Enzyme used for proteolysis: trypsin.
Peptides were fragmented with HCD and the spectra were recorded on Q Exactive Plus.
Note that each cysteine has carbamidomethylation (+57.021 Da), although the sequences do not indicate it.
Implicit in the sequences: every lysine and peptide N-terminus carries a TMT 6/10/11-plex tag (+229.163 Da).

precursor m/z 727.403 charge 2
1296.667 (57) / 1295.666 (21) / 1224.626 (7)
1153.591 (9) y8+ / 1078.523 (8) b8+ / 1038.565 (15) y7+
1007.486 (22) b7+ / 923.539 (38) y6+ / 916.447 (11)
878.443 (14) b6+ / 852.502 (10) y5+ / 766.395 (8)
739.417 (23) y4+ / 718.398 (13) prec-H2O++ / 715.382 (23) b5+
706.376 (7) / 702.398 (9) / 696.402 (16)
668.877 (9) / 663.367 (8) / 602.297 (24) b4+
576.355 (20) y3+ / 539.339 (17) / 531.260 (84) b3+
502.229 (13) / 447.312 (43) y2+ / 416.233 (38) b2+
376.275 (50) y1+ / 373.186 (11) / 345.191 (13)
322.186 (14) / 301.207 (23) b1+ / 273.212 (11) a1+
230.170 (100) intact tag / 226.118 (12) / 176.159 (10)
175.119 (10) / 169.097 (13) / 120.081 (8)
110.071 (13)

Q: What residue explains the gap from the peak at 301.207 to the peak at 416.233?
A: gap=115.026; residue=aspartate (D); residue mass=115.027

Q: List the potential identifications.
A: ADDALYEAK (high)

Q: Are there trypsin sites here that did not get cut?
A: There are none.

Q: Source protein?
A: PAS domain S-box-containing protein/diguanylate cyclase (GGDEF) domain-containing protein (DQK91_08495, A0A6P1ZHG2), residues 757 to 765; number of other genes with the same peptide: 1.

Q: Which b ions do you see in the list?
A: b1, b2, b3, b4, b5, b6, b7 and b8.

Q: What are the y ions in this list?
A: y1, y2, y3, y4, y5, y6, y7 and y8.